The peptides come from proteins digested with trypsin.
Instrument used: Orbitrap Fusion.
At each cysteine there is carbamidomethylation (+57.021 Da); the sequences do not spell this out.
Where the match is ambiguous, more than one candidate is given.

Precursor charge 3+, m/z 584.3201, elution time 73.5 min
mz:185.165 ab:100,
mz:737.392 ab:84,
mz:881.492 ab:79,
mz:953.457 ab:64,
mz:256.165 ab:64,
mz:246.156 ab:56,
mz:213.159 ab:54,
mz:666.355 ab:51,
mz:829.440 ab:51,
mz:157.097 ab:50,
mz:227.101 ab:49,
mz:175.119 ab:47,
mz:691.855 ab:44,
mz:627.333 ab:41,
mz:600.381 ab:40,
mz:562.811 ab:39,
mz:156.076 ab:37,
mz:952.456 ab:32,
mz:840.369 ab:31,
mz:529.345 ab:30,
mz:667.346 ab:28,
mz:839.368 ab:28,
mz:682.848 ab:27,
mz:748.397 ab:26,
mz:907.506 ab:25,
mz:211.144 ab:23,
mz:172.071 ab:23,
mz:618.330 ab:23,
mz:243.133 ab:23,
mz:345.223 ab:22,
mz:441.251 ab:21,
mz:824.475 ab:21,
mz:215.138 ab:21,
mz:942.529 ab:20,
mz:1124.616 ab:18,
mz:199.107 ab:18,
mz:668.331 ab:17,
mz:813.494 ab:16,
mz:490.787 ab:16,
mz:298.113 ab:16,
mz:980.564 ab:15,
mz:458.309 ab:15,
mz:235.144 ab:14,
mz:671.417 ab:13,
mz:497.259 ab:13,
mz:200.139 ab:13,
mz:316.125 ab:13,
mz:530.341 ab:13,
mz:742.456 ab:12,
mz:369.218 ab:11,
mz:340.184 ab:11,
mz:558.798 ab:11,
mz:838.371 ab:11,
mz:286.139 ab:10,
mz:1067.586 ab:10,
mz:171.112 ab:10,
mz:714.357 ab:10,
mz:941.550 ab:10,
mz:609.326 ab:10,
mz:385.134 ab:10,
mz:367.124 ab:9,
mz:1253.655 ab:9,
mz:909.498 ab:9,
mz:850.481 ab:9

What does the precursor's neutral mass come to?
First m/z − 1.00728, then × 3: 1749.938 Da.

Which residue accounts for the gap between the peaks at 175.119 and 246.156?
Difference 71.037, in line with alanine (A) (residue mass 71.037).

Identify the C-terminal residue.
Residue: arginine (R).

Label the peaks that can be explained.
y1 (175.119) | y2 (246.156) | y3 (345.223) | y4 (458.309) | y5 (529.345) | y6 (600.381) | y8 (824.475) | y9 (881.492) | y9^2 (441.251) | y10 (980.564) | y10^2 (490.787) | y11 (1067.586) | y12 (1124.616) | y12^2 (562.811) | y13 (1253.655) | y14^2 (691.855) | y15^2 (748.397) | b2 (157.097) | b3 (256.165) | b6 (627.333) | y13-18^2 (618.330) | y14-18^2 (682.848) | b6-18 (609.326) | VA internal (171.112) | VL-28 internal (185.165) | VL internal (213.159) | LE-28 internal (215.138) | LE internal (243.133)

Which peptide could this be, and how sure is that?
1. GVVLEEGSVGSHAAIVAR (0.99)